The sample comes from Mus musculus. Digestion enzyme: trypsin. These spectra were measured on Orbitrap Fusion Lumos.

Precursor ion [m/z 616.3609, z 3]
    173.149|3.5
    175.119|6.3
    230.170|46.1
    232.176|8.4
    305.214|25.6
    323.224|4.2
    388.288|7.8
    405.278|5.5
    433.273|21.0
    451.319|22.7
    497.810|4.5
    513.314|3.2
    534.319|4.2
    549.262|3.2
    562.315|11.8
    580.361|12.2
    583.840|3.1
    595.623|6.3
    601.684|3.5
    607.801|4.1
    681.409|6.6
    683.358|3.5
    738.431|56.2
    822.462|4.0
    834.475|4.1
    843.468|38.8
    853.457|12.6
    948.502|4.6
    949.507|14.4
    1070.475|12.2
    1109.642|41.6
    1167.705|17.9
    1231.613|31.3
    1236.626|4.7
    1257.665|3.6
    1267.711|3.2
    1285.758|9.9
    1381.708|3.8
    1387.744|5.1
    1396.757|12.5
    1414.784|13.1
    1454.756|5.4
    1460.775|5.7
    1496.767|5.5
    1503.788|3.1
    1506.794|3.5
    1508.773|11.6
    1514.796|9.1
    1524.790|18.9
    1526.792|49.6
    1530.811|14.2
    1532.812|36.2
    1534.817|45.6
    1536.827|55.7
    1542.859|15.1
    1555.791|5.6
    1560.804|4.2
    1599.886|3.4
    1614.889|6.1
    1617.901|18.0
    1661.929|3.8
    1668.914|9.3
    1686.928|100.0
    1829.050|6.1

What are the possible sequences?
[TMTpro]-QEK[TMTpro]DGTEK[TMTpro] [very high]

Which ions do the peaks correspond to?
whole tag at 305.214; a1 at 405.278; b1 at 433.273; y1 at 451.319; b3(2+) at 497.810; a2 at 534.319; b2 at 562.315; y2 at 580.361; b5(2+) at 583.840; y3 at 681.409; y4 at 738.431; y5 at 853.457; b4 at 1109.642; b6 at 1267.711; y6 at 1285.758; b7 at 1396.757

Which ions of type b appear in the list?
b1, b2, b3, b4, b5, b6 and b7.

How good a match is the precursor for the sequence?
The calculated m/z comes out at 616.3612, for an error of -0.5 ppm.

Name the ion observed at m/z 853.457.
For m/z 853.457, the assignment is y5: the last 5 residues (DGTEK), charge 1+.

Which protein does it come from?
High mobility group protein HMG-I/HMG-Y (Hmga1, P17095), residues 16 to 23; number of other genes with the same peptide: 1.